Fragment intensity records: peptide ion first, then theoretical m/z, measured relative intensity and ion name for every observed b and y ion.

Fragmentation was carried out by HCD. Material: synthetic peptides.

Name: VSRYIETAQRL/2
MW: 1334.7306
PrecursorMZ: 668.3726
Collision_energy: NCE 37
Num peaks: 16
187.108 320 b2
288.203 130 y2
343.209 549 b3
506.272 210 b4
575.322 150 y9²⁺
588.346 689 y5
602.825 999 b10²⁺
618.838 140 y10²⁺
619.356 250 b5
717.389 879 y6
748.399 619 b6
830.473 609 y7
849.446 340 b7
920.484 519 b8
993.536 819 y8
1048.542 370 b9

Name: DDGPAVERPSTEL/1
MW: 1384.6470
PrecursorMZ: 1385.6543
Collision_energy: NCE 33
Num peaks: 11
456.173 40 b5
546.277 90 y5
555.241 50 b6
684.284 10 b7
702.378 110 y6
831.421 10 y7
840.385 100 b8
1098.579 20 y10
1155.600 999 y11
1254.560 30 b12
1270.627 220 y12

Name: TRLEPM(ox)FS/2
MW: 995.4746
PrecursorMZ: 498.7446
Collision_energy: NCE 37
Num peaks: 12
106.050 50 y1
250.645 60 b4²⁺
253.118 160 y2
258.156 100 b2
299.171 330 b5²⁺
371.240 80 b3
372.689 50 b6²⁺
400.154 10 y3
497.206 40 y4
500.283 999 b4
597.336 160 b5
744.371 330 b6

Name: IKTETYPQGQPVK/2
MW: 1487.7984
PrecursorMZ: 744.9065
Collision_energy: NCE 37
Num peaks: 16
147.113 160 y1
242.186 280 b2
246.181 60 y2
343.234 599 y3
377.216 30 y7²⁺
471.293 10 y4
528.314 190 y5
656.373 40 y6
688.364 80 y12²⁺
736.388 140 b6
753.425 999 y7
916.489 200 y8
1017.536 210 y9
1018.520 80 b9
1146.579 200 y10
1247.627 400 y11

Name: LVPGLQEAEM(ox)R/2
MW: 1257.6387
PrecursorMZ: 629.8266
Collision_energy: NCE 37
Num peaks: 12
175.119 228 y1
213.160 215 b2
322.154 278 y2
390.171 38 y6²⁺
451.197 126 y3
522.234 392 y4
523.750 999 y9²⁺
651.277 544 y5
779.335 569 y6
892.419 215 y7
949.441 619 y8
1046.494 354 y9

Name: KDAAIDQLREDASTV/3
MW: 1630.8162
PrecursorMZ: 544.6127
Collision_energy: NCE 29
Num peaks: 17
118.086 799 y1
219.134 624 y2
244.129 125 b2
306.166 12 y3
315.166 50 b3
371.690 12 b7²⁺
386.203 87 b4
499.287 150 b5
506.283 50 b9²⁺
570.804 75 b10²⁺
614.314 162 b6
628.318 537 b11²⁺
663.836 724 b12²⁺
707.352 999 b13²⁺
742.373 37 b7
757.876 824 b14²⁺
855.457 25 b8

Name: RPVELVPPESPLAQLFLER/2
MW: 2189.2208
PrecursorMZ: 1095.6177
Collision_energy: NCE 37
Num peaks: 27
175.119 708 y1
254.161 83 b2
304.162 83 y2
417.246 83 y3
482.272 333 b4
552.806 42 b10²⁺
564.314 83 y4
595.356 291 b5
601.332 83 b11²⁺
657.874 125 b12²⁺
677.398 333 y5
693.393 42 b13²⁺
694.425 999 b6
748.909 208 y13²⁺
805.457 42 y6
813.964 42 b15²⁺
876.494 83 y7
989.578 125 y8
1017.573 291 b9
1086.631 749 y9
1104.605 291 b10
1173.663 333 y10
1385.779 166 b13
1399.758 125 y12
1496.811 958 y13
1595.879 166 y14
1708.963 166 y15

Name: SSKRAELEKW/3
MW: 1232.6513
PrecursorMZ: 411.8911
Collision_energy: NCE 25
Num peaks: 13
175.071 154 b2
205.097 461 y1
330.177 77 b6²⁺
333.192 77 y2
451.241 154 b8²⁺
466.253 154 y7²⁺
515.288 922 b9²⁺
530.305 999 b5
573.817 615 y9²⁺
575.319 77 y4
659.347 77 b6
772.431 154 b7
901.474 615 b8